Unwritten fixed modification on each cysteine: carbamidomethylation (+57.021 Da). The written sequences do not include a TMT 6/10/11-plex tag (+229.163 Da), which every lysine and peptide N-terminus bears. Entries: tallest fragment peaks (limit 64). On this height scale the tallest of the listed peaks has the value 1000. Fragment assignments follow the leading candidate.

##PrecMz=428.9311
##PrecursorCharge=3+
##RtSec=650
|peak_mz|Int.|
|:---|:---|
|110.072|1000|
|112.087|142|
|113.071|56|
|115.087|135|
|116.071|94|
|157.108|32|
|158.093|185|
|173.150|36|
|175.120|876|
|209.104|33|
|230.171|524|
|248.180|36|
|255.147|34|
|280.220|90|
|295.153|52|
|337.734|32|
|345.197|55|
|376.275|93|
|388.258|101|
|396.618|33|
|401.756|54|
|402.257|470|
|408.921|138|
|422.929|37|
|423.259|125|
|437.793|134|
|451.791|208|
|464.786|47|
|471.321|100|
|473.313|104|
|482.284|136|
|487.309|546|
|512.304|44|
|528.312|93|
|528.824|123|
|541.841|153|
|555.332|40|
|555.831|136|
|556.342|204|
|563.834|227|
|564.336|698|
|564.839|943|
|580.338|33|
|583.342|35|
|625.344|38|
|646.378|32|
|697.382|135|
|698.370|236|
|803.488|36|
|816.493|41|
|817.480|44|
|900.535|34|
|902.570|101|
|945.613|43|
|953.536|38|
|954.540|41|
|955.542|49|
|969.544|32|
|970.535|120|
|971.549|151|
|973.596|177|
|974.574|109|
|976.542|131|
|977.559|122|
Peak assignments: 175.120 y1 +R, 902.570 b4, 451.791 b4++, 973.596 b5 +A, 487.309 b5++, 555.831 b6++ +H, 157.108 y1-H2O, 158.093 y1-NH3, 295.153 y2-NH3, 945.613 a5, 422.929 p-H2O+++, 423.259 p-NH3+++, 110.072 immonium H, 112.087 immonium R-NH3, 230.171 whole tag
First choice: LSKDAHR
Confidence: 0.65
Next best: none
Measured neutral mass: 1283.771 Da

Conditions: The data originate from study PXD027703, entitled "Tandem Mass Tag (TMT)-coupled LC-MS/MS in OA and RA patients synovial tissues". This one is from Homo sapiens. Synovial tissue lysed in SDT buffer (SDS, Tris, DTT), trypsin digestion, TMT labelling, high pH reversed-phase fractionation into fractions, LC-MS/MS on Q Exactive. Recorded for this sample: run type: fraction series; material: synovial tissue; mixed groups: rheumatoid arthritis pools and osteoarthritis pools; extract: high pH reversed-phase peptide fraction. The sample was digested using trypsin. Which instrument and fragmentation? Q Exactive and HCD.